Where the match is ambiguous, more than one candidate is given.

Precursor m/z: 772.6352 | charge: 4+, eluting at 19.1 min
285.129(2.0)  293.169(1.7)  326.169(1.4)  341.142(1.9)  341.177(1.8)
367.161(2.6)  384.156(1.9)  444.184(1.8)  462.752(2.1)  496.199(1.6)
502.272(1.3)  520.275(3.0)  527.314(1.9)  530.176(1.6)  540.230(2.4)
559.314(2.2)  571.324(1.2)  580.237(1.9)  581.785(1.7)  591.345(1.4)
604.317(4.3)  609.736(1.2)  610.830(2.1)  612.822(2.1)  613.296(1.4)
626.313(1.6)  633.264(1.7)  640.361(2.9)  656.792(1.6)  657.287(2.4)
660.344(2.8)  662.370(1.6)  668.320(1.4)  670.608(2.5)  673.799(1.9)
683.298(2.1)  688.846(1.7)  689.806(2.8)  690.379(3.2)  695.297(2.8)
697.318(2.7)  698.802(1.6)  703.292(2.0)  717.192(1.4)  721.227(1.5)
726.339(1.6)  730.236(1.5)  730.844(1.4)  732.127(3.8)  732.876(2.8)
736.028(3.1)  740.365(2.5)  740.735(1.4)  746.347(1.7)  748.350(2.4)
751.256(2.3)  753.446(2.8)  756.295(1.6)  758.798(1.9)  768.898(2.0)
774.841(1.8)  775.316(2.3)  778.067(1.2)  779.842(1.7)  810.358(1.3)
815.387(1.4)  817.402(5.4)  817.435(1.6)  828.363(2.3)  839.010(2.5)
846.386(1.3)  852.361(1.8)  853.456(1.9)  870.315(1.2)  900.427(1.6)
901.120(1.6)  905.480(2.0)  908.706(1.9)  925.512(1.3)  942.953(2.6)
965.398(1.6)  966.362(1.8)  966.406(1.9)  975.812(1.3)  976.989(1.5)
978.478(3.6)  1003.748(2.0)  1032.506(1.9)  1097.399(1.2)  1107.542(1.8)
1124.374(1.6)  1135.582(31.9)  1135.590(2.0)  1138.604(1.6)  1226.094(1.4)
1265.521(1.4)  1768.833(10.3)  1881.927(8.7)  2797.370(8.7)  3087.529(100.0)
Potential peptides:
#1 YKVEVADSRDDYDVLIAPDGNILHVDR (confidence 0.60)
#2 anything else (confidence 0.40)
Annotation: 3087.529: precursor | 1135.582: y10 | 1768.833: b15 | 1881.927: b16 | 690.379: b6 | 520.275: b4 | 660.344: y12++ | 905.480: y16++ | 976.989: b17++ | 1226.094: y22-H2O++ | 502.272: b4-H2O

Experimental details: The sample was sourced from Akkermansia muciniphila ATCC BAA-835. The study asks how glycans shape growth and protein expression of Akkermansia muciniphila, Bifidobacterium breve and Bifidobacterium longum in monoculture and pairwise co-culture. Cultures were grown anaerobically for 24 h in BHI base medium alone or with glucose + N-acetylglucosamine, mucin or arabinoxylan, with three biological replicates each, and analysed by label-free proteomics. Enzyme used for proteolysis: trypsin. MS/MS acquired on timsTOF Pro.